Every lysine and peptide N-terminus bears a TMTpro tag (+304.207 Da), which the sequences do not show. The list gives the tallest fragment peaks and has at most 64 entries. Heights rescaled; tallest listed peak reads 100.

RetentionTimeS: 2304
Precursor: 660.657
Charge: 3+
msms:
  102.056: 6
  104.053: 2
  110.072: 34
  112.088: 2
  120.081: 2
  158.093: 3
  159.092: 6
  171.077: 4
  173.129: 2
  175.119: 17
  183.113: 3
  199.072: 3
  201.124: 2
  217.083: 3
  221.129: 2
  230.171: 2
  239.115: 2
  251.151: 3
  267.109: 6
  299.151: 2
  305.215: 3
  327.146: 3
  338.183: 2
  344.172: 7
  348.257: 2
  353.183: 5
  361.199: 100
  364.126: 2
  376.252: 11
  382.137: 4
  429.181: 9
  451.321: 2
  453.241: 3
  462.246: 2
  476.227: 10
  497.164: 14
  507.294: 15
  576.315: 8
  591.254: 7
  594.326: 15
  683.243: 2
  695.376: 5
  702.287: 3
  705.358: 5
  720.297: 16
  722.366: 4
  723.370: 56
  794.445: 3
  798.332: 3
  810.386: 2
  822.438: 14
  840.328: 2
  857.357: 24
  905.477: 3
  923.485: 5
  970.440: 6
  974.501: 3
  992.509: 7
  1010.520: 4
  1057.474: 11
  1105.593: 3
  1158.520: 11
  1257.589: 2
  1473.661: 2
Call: AMSEVTSLHEDDWR - firm, 99%
Mods: only the fixed ones | Calculated mass: 1978.9379 Da | Cleavages seen: 13 of 13 | From protein: Lipolysis-stimulated lipoprotein receptor (Lsr, Q99KG5) | Protein positions: 373-386 | Neutral mass: 1978.949 Da | Order taken from the database: none
Ions assigned: 102.056 [imm. E]; 104.053 [imm. M]; 110.072 [imm. H]; 112.088 [imm. R-NH3]; 158.093 [y1-NH3]; 159.092 [imm. W]; 173.129 [internal-VT-CO]; 175.119 [y1]; 183.113 [internal-VT-H2O]; 199.072 [internal-SE-H2O]; 201.124 [internal-VT]; 217.083 [internal-SE]; 239.115 [internal-HE-CO]; 251.151 [internal-LH]; 267.109 [internal-HE]; 305.215 [whole tag]; 338.183 [internal-SLH]; 344.172 [y2-NH3]; 348.257 [a1]; 361.199 [y2]; 364.126 [internal-HED-H2O]; 376.252 [b1]; 382.137 [internal-HED]; 429.181 [y6 2+]; 476.227 [y3]; 497.164 [internal-HEDD]; 507.294 [b2]; 576.315 [b3-H2O]; 591.254 [y4]; 594.326 [b3]; 695.376 [a4]; 702.287 [y5-H2O]; 705.358 [b4-H2O]; 720.297 [y5]; 723.370 [b4]; 794.445 [a5]; 810.386 [b12 2+]; 822.438 [b5]; 840.328 [y6-NH3]; 857.357 [y6]; 905.477 [b6-H2O]; 923.485 [b6]; 970.440 [y7]; 992.509 [b7-H2O]; 1010.520 [b7]; 1057.474 [y8]; 1105.593 [b8-H2O]; 1158.520 [y9]; 1257.589 [y10]; 1473.661 [y12]

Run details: The biological material was derived from Mus musculus. Sample conditions: run type: fraction series; material: liver; fraction: 22. Proteolytic enzyme: trypsin. These are HCD spectra acquired on Orbitrap Exploris 480.